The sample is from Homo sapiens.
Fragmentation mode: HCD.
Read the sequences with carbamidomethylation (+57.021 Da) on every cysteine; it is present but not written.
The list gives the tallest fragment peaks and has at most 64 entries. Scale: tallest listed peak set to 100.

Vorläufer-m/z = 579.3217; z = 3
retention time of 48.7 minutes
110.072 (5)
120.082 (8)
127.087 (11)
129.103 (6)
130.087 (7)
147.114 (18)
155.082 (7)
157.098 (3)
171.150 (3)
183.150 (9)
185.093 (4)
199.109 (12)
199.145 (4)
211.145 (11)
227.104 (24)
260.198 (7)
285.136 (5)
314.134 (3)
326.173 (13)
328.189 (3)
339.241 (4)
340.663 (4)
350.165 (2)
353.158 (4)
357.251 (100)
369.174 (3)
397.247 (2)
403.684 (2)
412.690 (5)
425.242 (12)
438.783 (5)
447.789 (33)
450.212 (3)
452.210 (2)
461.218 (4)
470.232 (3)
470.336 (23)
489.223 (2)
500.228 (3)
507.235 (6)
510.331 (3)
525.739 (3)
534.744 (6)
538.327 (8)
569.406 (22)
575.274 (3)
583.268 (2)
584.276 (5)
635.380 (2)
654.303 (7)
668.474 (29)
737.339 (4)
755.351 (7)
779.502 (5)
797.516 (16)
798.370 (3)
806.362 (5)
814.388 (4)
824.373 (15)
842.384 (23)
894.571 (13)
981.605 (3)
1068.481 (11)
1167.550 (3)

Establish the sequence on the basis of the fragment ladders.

The precursor is at m/z 579.3217, its charge is 3+, and its neutral mass is 1734.943 Da.

y series, C-terminal residue first, counted from water plus a proton (19.018):
y1 147.114: +128.096 = K
y2 260.198: +113.084 = L/I
y3 357.251: +97.053 = P
y4 470.336: +113.085 = L/I
y5 569.406: +99.070 = V
y6 668.474: +99.068 = V
y7 797.516: +129.042 = E
y8 894.571: +97.055 = P
y9 981.605: +87.034 = S
Step from the last y ion to MH+: 754.35 = an unread stretch

Start at 1.007 (a proton) and follow the b series from the N-terminus:
b2 155.082: +154.075 = possibly G + P
b 507.235: +352.153 = an unread stretch
b 654.303: +147.068 = F
b 755.351: +101.048 = T
b 842.384: +87.033 = S
b 1068.481: +226.097 = possibly E + P
b 1167.550: +99.069 = V

Reading, N- to C-terminus: [154.075 Da][352.153 Da]FTSPEVVLPLK (unresolved stretches are given as masses). Read L as L or I.

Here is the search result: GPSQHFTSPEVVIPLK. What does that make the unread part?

GP weighs 154.074, for the gap of 154.075.
SQH weighs 352.150, for the gap of 352.153.
Its calculated mass is 1734.930 Da, and the precursor gives 1734.943.

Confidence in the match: secure, 99%
Peak identities: {"110.072": "immonium H", "120.082": "immonium F", "127.087": "a2+", "129.103": "y1-H2O+", "130.087": "y1-NH3+", "147.114": "y1+", "155.082": "b2+", "157.098": "internal PS-CO", "171.150": "internal VV-CO", "183.150": "internal IP-CO", "185.093": "internal PS", "199.109": "internal PE-CO", "199.145": "internal VV", "211.145": "internal IP", "227.104": "internal PE", "260.198": "y2+", "285.136": "internal HF", "314.134": "internal SPE", "326.173": "internal PEV", "328.189": "internal EVV", "339.241": "y3-H2O+", "353.158": "internal SQH", "357.251": "y3+", "369.174": "b7-H2O++", "412.690": "b8-H2O++", "425.242": "internal PEVV", "438.783": "y8-H2O++", "447.789": "y8++", "450.212": "internal PSQH", "461.218": "b9-H2O++", "470.336": "y4+", "489.223": "b5-H2O+", "500.228": "internal SQHF", "507.235": "b5+", "525.739": "b10-H2O++", "534.744": "b10++", "538.327": "internal PEVVI", "569.406": "y5+", "575.274": "b11-H2O++", "584.276": "b11++", "635.380": "internal PEVVIP", "654.303": "b6+", "668.474": "y6+", "737.339": "b7-H2O+", "755.351": "b7+", "779.502": "y7-H2O+", "797.516": "y7+", "814.388": "a8+", "824.373": "b8-H2O+", "842.384": "b8+", "894.571": "y8+", "981.605": "y9+", "1068.481": "b10+", "1167.550": "b11+"}